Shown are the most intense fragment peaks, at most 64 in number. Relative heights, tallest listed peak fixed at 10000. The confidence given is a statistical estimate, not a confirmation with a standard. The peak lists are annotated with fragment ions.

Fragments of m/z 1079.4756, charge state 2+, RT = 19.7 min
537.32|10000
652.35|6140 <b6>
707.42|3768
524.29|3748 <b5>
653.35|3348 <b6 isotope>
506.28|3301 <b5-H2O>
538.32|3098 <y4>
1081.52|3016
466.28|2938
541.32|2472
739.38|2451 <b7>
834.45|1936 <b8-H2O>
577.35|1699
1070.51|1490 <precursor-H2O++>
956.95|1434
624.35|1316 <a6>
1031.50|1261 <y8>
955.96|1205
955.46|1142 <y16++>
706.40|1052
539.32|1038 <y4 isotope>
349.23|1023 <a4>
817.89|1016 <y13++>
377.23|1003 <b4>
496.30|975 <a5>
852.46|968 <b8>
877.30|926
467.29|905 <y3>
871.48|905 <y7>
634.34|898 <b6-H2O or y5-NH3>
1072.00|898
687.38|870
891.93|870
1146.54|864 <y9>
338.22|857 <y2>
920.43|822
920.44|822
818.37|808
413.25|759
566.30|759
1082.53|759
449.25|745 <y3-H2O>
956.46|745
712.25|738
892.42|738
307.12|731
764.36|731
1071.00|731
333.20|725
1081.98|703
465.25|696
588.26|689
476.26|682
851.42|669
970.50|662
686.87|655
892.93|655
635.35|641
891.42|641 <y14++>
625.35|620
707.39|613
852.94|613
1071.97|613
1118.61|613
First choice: FTAGFQSIC[+57.0215]DC[+57.0215]YGIAQ[+0.9840]YR
ID confidence: more likely than not
Measured neutral mass: 2156.937 Da

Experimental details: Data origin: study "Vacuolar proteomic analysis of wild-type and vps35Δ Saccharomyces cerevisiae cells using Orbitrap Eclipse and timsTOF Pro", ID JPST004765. The sample comes from Saccharomyces cerevisiae. Conditions of this sample: strain: BY4741; material: isolated vacuoles; genotype: vps35 deletion; time: stationary phase. Proteins were digested with trypsin. Fragments were measured at unit resolution, so match them within 0.5 m/z.